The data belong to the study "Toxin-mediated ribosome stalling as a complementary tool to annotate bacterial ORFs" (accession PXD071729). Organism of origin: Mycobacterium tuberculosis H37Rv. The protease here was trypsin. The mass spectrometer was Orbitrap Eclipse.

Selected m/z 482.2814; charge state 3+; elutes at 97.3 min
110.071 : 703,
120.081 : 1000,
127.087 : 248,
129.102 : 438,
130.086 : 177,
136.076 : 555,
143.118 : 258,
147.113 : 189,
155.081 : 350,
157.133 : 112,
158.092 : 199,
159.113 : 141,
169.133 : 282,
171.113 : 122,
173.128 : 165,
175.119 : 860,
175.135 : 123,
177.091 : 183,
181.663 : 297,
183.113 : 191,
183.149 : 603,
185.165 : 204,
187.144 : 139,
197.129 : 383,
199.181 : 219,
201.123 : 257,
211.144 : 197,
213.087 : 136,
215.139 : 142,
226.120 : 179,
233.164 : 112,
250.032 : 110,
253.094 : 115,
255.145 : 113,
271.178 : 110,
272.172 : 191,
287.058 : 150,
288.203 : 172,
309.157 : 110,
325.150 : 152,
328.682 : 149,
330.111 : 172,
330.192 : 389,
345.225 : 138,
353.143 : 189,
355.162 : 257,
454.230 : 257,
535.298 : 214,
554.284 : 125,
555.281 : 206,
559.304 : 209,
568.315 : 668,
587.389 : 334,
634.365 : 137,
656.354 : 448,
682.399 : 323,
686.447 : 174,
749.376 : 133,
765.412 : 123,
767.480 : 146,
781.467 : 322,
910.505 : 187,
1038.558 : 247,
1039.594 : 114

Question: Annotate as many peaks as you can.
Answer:
- imm. H, 110.071
- y1-NH3, 158.092
- a2, 169.133
- y1, 175.119
- b2, 197.129
- int PGA, 226.120
- y2-NH3, 271.178
- y2, 288.203
- y3, 345.225
- int PGAE, 355.162
- int PGAEV, 454.230
- y11-H2O²⁺, 559.304
- y11²⁺, 568.315
- y6, 682.399
- y7, 781.467
- y8, 910.505

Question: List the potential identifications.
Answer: VPLPGAEVISHGLR
Match probability: 99%
Also possible: none close

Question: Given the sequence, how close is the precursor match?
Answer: The m/z should be 482.2805 in theory, so the error is +1.8 ppm.

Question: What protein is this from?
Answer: UPF0053 protein Rv2366c (Rv2366c, P9WFP1), residues 385 to 398.

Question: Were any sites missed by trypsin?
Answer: No, none.

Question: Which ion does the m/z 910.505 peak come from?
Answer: The m/z 910.505 peak is y8, meaning the last 8 residues (EVISHGLR), charge 1+.